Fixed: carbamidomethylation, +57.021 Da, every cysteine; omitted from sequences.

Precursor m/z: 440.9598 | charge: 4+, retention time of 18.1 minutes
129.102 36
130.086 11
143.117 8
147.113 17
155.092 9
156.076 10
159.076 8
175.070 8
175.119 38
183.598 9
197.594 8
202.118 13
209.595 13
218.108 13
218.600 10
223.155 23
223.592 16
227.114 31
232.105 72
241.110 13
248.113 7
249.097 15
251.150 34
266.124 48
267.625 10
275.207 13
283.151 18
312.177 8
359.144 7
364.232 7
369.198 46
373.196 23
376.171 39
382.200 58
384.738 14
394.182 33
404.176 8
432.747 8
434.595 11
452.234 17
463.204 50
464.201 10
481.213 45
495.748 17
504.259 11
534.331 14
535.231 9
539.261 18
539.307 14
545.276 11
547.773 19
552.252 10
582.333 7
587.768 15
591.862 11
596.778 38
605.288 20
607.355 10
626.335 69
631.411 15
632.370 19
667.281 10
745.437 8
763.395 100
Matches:
* HQQSADSSR[Deamidated]HSGIGHR | 0.90
Elemental formula: C69H109N29O26; Precursor error: +0.1 ppm; Intensity explained: 65%; Cleavages seen: 12 of 15; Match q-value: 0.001; Protein's organism: Homo sapiens; Neutral mass: 1759.810 Da
Assignments: 175.119 is y1; 312.177 is y2; 369.198 is y3; 539.307 is y5; 626.335 is y6; 763.395 is y7; 382.200 is y7^2+; 504.259 is y9^2+; 547.773 is y10^2+; 605.288 is y11^2+; 266.124 is b2; 394.182 is b3; 197.594 is b3^2+; 481.213 is b4; 241.110 is b4^2+; 552.252 is b5; 667.281 is b6; 373.196 is y7-H2O^2+; 452.234 is y8-NH3^2+; 495.748 is y9-NH3^2+; 539.261 is y10-NH3^2+; 596.778 is y11-NH3^2+; 248.113 is b2-H2O; 249.097 is b2-NH3; 376.171 is b3-H2O; 463.204 is b4-H2O; 232.105 is b4-H2O^2+; 267.625 is b5-H2O^2+; 159.076 is int. SA; 175.070 is int. SS

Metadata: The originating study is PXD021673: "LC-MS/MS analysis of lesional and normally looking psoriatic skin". The biological material was derived from Homo sapiens. Experimental condition: material: healthy skin; clinical group: healthy volunteer. Protein digestion was performed with trypsin. Measured on Q Exactive (HCD).